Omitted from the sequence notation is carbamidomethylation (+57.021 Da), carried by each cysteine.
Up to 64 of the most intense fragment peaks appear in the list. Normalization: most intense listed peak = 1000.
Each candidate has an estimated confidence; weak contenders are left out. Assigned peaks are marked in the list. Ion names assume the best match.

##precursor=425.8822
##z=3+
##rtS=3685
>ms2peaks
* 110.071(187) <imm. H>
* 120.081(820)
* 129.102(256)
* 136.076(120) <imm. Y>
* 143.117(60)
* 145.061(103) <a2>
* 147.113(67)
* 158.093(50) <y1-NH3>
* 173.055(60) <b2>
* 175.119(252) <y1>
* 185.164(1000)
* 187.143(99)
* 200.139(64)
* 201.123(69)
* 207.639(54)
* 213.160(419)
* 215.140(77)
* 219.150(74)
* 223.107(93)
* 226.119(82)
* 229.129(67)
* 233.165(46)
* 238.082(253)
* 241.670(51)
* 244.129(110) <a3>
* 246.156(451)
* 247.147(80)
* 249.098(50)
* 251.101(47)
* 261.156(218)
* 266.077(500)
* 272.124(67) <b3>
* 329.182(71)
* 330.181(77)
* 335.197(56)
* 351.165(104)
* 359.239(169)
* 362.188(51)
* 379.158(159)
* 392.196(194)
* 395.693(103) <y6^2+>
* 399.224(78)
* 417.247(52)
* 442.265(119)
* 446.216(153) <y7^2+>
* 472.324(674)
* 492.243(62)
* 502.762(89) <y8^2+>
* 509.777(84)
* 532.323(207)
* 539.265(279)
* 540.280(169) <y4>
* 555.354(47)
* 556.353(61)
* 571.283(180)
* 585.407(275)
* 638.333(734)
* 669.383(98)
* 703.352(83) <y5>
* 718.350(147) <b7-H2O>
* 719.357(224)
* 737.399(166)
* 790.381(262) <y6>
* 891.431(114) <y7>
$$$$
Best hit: DGVLTSYLHDR
Estimated confidence: near certain
PTMs: none
Chemical formula: C55H86N16O19
Calculated monoisotopic mass: 1274.6255 Da
Precursor mass error: -0.6 ppm
Bond coverage: 7 of 10
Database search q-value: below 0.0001
Probably mixed in: LVVFMNK/2 at m/z 425.75, with y1 147.113, b2 213.160, y2 261.156, y3 392.196, y4 539.265, y5 638.333, y6 737.399

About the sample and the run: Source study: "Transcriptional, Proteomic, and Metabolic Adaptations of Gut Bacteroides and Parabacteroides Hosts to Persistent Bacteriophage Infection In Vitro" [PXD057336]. For digestion, trypsin was used. For these measurements the instrument was Orbitrap Exploris 480 and fragmentation was done by HCD.